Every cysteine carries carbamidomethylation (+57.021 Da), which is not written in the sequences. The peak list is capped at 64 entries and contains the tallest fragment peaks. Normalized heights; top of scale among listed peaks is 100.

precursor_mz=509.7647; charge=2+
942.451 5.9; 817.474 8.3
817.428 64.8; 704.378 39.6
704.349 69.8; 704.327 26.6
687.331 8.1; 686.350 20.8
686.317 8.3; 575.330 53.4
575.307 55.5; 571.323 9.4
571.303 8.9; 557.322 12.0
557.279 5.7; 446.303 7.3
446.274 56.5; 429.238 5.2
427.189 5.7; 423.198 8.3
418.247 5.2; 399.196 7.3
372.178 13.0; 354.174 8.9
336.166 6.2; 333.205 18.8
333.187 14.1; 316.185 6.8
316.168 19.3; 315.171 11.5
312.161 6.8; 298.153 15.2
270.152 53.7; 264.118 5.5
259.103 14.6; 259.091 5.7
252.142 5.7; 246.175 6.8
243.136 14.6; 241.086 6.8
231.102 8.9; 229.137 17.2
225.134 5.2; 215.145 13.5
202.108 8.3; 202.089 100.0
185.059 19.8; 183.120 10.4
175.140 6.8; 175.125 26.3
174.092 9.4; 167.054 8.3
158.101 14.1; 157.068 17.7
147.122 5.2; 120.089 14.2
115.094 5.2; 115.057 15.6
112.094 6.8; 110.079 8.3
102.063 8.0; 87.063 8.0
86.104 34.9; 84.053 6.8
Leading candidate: SNIEELSAR
Estimated probability: 99%
Formula: C41H71N13O17; Precursor mass error: +5.6 ppm; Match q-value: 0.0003; Species: Helicobacter pylori; Observed mass: 1017.515 Da; Stretches of unproven order: S1-N2, S7-R9
Annotated peaks:
* 185.059 = b2-NH3
* 315.171 = b3
* 333.187 = y3
* 427.189 = b4-NH3
* 429.238 = y4-NH3
* 446.274 = y4
* 575.307 = y5
* 686.317 = b6
* 686.350 = y6-H2O
* 687.331 = y6-NH3
* 704.349 = y6
* 817.428 = y7

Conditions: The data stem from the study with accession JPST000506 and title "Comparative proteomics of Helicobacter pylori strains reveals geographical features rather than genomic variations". Sample conditions: organism: Helicobacter pylori. Enzyme: trypsin.